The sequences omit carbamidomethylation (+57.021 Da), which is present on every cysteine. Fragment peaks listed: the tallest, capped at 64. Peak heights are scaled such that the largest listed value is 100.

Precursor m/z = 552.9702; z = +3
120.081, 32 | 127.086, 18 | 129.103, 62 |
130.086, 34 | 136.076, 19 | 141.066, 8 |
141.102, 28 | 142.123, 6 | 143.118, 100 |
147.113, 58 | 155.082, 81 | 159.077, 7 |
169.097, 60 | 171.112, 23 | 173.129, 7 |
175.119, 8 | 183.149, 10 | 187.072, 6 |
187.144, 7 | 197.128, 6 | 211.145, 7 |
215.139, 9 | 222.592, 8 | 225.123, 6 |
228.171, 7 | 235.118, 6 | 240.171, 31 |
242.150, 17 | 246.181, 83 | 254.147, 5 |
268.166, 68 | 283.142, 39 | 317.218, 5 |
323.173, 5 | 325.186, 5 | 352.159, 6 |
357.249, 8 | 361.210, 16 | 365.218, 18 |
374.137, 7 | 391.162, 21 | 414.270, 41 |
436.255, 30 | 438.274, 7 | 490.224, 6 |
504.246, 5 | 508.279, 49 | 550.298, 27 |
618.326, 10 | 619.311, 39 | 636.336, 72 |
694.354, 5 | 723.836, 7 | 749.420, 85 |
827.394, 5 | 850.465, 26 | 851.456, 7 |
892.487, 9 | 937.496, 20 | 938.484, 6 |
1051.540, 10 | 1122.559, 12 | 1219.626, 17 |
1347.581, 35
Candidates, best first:
1. GLPGIPANSTLQFDVK: very strong, 99%
Modifications: none
Share of listed intensity explained: 84%
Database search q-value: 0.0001
Measured neutral mass: 1655.889 Da
Order not shown by the fragments: G1-L2
Assigned peaks:
120.081, 32 (F immonium) | 127.086, 18 (int. PG-CO) | 129.103, 62 (y1-H2O) |
130.086, 34 (y1-NH3) | 136.076, 19 (?) | 141.066, 8 (?) |
141.102, 28 (int. PA-CO) | 142.123, 6 (?) | 143.118, 100 (a2) |
147.113, 58 (y1) | 155.082, 81 (int. PG) | 159.077, 7 (?) |
169.097, 60 (int. PA) | 171.112, 23 (b2) | 173.129, 7 (?) |
175.119, 8 (?) | 183.149, 10 (int. LP-CO) | 187.072, 6 (?) |
187.144, 7 (int. TL-CO) | 197.128, 6 (int. TL-H2O) | 211.145, 7 (int. LP) |
215.139, 9 (int. TL) | 222.592, 8 (?) | 225.123, 6 (?) |
228.171, 7 (y2-H2O) | 235.118, 6 (?) | 240.171, 31 (a3) |
242.150, 17 (int. LQ) | 246.181, 83 (y2) | 254.147, 5 (?) |
268.166, 68 (b3) | 283.142, 39 (int. PAN) | 317.218, 5 (?) |
323.173, 5 (?) | 325.186, 5 (b4) | 352.159, 6 (?) |
357.249, 8 (?) | 361.210, 16 (y3) | 365.218, 18 (int. PGIP) |
374.137, 7 (?) | 391.162, 21 (int. QFD) | 414.270, 41 (?) |
436.255, 30 (int. PGIPA) | 438.274, 7 (b5) | 490.224, 6 (?) |
504.246, 5 (int. LQFD) | 508.279, 49 (y4) | 550.298, 27 (int. PGIPAN) |
618.326, 10 (y5-H2O) | 619.311, 39 (y5-NH3) | 636.336, 72 (y5) |
694.354, 5 (?) | 723.836, 7 (?) | 749.420, 85 (y6) |
827.394, 5 (?) | 850.465, 26 (y7) | 851.456, 7 (?) |
892.487, 9 (?) | 937.496, 20 (y8) | 938.484, 6 (?) |
1051.540, 10 (y9) | 1122.559, 12 (y10) | 1219.626, 17 (y11) |
1347.581, 35 (?)

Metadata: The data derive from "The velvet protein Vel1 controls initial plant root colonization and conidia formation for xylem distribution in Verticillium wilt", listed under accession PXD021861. The sample is from Verticillium dahliae JR2. The digest was prepared with trypsin. The instrument in this experiment was Q Exactive HF. Multiply charged fragments may be listed at their singly charged m/z, since the data were charge-deconvoluted.